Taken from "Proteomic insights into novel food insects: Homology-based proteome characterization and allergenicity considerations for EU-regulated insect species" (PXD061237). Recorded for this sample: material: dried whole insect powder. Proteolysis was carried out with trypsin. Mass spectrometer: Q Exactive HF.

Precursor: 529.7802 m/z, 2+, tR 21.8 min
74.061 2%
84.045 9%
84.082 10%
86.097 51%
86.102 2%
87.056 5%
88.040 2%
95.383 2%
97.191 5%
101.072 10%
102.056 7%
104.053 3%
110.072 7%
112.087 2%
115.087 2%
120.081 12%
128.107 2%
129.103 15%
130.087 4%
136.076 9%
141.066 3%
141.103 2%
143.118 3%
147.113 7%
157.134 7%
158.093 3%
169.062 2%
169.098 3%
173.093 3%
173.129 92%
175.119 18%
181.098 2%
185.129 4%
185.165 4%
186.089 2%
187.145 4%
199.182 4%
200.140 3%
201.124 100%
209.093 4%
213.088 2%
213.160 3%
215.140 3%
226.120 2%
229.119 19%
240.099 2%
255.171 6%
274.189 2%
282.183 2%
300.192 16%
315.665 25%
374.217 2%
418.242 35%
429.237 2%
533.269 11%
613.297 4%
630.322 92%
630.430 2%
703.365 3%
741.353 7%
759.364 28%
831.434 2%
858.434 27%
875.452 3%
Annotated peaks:
| m/z | ion |
|---|---|
| 175.119 | y1 |
| 274.189 | y2 |
| 418.242 | y4 |
| 533.269 | y5 |
| 630.322 | y6 |
| 315.665 | y6^2+ |
| 759.364 | y7 |
| 858.434 | y8 |
| 201.124 | b2 |
| 300.192 | b3 |
| 429.237 | b4 |
| 158.093 | y1-17 |
| 613.297 | y6-17 |
| 741.353 | y7-18 |
| 282.183 | b3-18 |
| 173.129 | a2 |
| 185.165 | internal-LV-28 |
| 213.088 | internal-PD |
| 213.160 | internal-LV |
| 229.119 | internal-VE |
| 84.045 | imm(E-18) |
| 86.097 | imm(L/I) |
| 88.040 | imm(D) |
| 102.056 | imm(E) |
| 112.087 | imm(R-17) |
Proposed sequence: SLVEPDGSVR
Certainty: 0.99
Modifications: none | Molecular formula: C44H75N13O17 | Calculated mass: 1057.5404 Da | Error: +5.2 ppm | Share of listed intensity explained: 77% | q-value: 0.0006 | Precursor neutral mass: 1057.546 Da